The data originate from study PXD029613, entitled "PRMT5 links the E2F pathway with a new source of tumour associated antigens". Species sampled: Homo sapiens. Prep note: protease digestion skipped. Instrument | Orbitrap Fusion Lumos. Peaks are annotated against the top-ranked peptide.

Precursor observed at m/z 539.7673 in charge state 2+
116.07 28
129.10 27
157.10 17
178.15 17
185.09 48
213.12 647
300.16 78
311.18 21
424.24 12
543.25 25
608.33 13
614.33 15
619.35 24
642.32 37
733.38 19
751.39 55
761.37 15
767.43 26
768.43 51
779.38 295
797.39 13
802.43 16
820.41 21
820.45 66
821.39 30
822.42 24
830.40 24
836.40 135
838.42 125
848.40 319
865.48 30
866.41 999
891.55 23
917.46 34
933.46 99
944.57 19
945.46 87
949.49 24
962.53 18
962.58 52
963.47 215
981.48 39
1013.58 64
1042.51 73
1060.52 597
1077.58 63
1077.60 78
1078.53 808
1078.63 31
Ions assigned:
116.07	y1+
213.12	y2+
300.16	y3+
820.45	y7+
949.49	y8+
543.25	b4+
642.32	b5+
779.38	b6+
866.41	b7+
963.47	b8+
802.43	y7-H2O+
761.37	b6-H2O+
848.40	b7-H2O+
945.46	b8-H2O+
614.33	a5+
751.39	a6+
838.42	a7+
1078.53	precursor+
157.10	internal-SP-CO
185.09	internal-SP
Rank 1: EEQRVHSPP
Match probability: 99%
Mods: none
Elemental formula: C45H71N15O16
Precursor error: -0.3 ppm
Protein's organism: Homo sapiens
Order not fixed by the main ion series: Q3-R4